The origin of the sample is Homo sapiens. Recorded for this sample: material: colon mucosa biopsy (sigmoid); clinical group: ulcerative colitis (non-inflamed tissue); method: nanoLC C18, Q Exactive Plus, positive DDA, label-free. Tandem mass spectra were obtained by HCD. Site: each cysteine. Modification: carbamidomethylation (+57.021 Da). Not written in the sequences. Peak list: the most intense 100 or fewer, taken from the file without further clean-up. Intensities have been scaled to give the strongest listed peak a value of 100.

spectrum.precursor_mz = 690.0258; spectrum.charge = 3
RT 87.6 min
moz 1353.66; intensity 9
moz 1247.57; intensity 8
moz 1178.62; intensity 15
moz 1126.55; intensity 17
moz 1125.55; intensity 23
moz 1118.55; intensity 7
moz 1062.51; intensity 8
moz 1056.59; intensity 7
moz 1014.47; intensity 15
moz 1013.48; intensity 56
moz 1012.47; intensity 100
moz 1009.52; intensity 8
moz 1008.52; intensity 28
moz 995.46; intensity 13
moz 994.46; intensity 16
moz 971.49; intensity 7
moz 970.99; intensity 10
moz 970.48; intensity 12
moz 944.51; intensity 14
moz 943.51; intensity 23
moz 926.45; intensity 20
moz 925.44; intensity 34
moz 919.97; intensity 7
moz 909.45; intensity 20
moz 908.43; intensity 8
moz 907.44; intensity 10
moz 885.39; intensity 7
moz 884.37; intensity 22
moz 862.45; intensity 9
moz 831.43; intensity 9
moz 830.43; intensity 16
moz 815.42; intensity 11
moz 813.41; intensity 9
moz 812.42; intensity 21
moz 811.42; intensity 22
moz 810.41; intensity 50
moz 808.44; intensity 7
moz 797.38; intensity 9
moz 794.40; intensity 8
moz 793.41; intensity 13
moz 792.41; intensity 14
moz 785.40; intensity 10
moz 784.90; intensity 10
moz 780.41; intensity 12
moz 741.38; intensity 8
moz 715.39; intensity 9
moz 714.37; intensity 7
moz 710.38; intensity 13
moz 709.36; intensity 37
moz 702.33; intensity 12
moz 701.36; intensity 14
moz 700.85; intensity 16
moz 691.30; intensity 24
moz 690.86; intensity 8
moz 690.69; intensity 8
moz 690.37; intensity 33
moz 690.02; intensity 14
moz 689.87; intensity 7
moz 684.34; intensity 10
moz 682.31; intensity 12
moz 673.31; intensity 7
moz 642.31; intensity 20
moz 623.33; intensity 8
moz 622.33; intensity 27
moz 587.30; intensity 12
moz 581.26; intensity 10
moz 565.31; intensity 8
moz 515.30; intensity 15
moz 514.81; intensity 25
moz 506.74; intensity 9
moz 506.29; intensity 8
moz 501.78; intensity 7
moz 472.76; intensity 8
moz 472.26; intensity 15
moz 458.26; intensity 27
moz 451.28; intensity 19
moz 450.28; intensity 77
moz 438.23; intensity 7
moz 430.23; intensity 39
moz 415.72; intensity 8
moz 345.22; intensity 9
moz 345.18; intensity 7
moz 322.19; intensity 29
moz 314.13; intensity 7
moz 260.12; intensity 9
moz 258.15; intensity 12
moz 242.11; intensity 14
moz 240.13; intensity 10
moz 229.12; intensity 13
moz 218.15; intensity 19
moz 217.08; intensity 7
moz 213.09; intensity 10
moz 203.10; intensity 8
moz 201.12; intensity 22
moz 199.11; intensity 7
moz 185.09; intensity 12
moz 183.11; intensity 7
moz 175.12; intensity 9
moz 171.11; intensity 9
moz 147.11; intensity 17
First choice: KTDLEKDIISDTSGDFRK (99%)
Calculated monoisotopic mass: 2067.0484 Da | Mass error: +3.5 ppm | Matched intensity: 58% | Bonds covered: 16 of 17 | Observed mass: 2067.056 Da | Order not fixed by the main ion series: F16-R17
Ion assignments: 147.11 y1+, 183.11 int(IS-H2O), 201.12 int(IS), 217.08 int(TD), 229.12 int(DL), 240.13 int(EK-H2O), 258.15 int(EK), 345.18 b3+, 415.72 b7++, 450.28 y3+, 451.28 y3+ isotope, 458.26 b4+, 472.26 b8++, 472.76 b8++ isotope, 506.74 y9++, 565.31 y4+, 587.30 b5+, 622.33 y5+, 623.33 y5+ isotope, 684.34 prec-NH3+++, 690.02 prec+++, 709.36 y6+, 715.39 b6+, 741.38 y13++, 792.41 y7-H2O+, 797.38 y14-NH3++, 810.41 y7+, 811.42 y7+ isotope, 812.42 y7+ 2nd isotope, 813.41 y7+ 3rd isotope, 830.43 b7+, 831.43 b7+ isotope, 862.45 y15++, 919.97 y16++, 925.44 y8+, 926.45 y8+ isotope, 943.51 b8+, 944.51 b8+ isotope, 970.48 y17++, 970.99 y17++ isotope, 971.49 y17++ 2nd isotope, 994.46 y9-H2O+, 995.46 y9-H2O+ isotope, 1012.47 y9+, 1013.48 y9+ isotope, 1056.59 b9+, 1125.55 y10+, 1126.55 y10+ isotope, 1353.66 y12+